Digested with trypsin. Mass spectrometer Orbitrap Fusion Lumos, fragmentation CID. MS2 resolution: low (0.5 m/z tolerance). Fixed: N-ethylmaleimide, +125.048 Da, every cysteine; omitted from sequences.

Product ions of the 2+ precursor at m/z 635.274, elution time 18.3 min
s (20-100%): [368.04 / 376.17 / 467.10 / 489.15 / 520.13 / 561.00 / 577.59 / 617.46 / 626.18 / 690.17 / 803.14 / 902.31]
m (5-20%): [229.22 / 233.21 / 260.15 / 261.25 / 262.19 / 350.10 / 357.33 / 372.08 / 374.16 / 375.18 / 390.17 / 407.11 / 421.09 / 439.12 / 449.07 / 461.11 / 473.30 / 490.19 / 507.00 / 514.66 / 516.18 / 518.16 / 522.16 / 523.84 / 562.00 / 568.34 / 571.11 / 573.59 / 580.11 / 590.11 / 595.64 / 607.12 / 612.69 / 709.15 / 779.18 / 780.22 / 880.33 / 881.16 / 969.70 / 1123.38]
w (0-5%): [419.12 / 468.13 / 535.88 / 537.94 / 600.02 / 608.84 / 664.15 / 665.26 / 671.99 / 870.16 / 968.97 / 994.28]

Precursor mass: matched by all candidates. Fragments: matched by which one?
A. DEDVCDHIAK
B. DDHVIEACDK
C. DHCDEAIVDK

Chosen: B (DDHVIEACDK). Ion types: b and y; matched: 4 for A, 14 for B and 4 for C.

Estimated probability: 99%
Peak assignments:
350.10	b3-H2O
368.04	b3
439.12	a4
449.07	b4-H2O
467.10	b4
468.13	b4 M+1
520.13	y8 2+
561.00	y4
562.00	y4 M+1
577.59	y9 2+
580.11	b5
626.18	prec-H2O 2+
690.17	y5
709.15	b6
780.22	b7
803.14	y6
902.31	y7
1123.38	b9